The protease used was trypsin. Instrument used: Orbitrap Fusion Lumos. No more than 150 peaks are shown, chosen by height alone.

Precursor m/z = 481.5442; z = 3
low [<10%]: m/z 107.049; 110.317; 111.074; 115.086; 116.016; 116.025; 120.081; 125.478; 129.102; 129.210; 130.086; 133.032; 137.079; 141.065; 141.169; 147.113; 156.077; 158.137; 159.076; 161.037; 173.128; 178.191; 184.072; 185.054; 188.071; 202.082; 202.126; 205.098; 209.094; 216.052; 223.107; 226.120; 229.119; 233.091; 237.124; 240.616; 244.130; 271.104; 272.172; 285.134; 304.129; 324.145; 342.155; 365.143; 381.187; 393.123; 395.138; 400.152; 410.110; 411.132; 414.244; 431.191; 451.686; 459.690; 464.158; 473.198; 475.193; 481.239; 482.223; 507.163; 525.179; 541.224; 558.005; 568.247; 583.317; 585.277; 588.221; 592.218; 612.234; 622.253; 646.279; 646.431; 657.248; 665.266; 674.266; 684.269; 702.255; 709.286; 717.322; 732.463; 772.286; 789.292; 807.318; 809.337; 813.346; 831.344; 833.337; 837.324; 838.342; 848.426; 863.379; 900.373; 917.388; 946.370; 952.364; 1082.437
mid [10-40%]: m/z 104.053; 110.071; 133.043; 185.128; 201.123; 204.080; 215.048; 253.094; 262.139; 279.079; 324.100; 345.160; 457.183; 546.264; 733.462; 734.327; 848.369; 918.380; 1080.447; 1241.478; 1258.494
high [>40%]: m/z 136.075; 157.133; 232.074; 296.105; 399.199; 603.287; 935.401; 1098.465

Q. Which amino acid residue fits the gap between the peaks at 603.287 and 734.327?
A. The two peaks differ by 131.040; this matches methionine (M), residue mass 131.040.

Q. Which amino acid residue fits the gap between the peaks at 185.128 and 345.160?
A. The two peaks differ by 160.032; this matches cysteine (C) with carbamidomethylation, residue mass 160.031.

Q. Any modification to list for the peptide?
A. Yes, the peptide bears carbamidomethylation on C3.

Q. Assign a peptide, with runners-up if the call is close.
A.
1) IAC(+57.02)YSNMGFHDK: very strong

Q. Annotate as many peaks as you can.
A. 104.053 immonium M, 110.071 immonium H, 111.074 immonium H M+1, 120.081 immonium F, 129.102 y1-H2O, 130.086 y1-NH3, 133.043 immonium C(cam), 136.075 immonium Y, 137.079 immonium Y M+1, 147.113 y1, 157.133 a2, 158.137 a2 M+1, 184.072 int(SN-H2O), 185.128 b2, 202.082 int(SN), 204.080 int(AC(+57.02)-CO), 205.098 int(GF), 232.074 int(AC(+57.02)), 244.130 y2-H2O, 253.094 int(HD), 262.139 y2, 285.134 int(FH), 296.105 int(C(+57.02)Y-CO), 324.100 int(C(+57.02)Y), 342.155 int(GFH), 345.160 b3, 365.143 int(YSN), 381.187 y3-H2O, 393.123 int(C(+57.02)YS-H2O), 395.138 int(AC(+57.02)Y), 399.199 y3, 411.132 int(C(+57.02)YS), 457.183 int(GFHD), 459.690 y8-NH3++, 473.198 int(MGFH), 525.179 int(C(+57.02)YSN), 541.224 y9-NH3++, 546.264 y4, 585.277 y5-H2O, 603.287 y5, 665.266 y11++, 734.327 y6, 831.344 y7-NH3, 848.369 y7, 917.388 y8-H2O, 918.380 y8-NH3, 935.401 y8, 1080.447 y9-H2O, 1098.465 y9, 1241.478 y10-NH3, 1258.494 y10

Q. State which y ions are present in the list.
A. y1, y2, y3, y4, y5, y6, y7, y8, y9, y10 and y11.

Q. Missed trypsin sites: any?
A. None present.